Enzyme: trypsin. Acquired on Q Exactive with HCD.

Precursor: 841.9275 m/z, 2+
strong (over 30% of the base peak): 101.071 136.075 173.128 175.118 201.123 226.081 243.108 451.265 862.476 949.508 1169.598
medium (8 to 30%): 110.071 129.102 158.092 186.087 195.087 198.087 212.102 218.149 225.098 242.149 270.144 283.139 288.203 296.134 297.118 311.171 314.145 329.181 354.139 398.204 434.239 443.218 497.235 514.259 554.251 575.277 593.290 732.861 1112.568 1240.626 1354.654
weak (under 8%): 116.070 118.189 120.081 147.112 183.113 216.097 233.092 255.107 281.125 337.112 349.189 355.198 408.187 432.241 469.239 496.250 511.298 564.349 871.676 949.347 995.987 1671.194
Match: SLQNAGYSPNSLYLR
ID confidence: 0.99
Lower-ranked matches: none found
Molecular formula: C74H115N21O24 | Monoisotopic mass: 1681.8424 Da | Precursor error: -1.2 ppm | Order not shown by the fragments: S1-L2, P9-S11
Fragment assignments: 175.118 y1, 288.203 y2, 451.265 y3, 564.349 y4, 862.476 y7, 949.508 y8, 1112.568 y9, 1169.598 y10, 1240.626 y11, 201.123 b2, 329.181 b3, 514.259 b5, 158.092 y1-NH3, 434.239 y3-NH3, 732.861 y13-H2O++, 183.113 b2-H2O, 311.171 b3-H2O, 496.250 b5-H2O, 497.235 b5-NH3, 554.251 b6-NH3, 173.128 a2, 186.087 NA internal, 212.102 PN internal, 242.149 LQ internal, 243.108 QN internal, 314.145 QNA internal, 575.277 PNSLY internal, 101.071 imm Q, 136.075 imm Y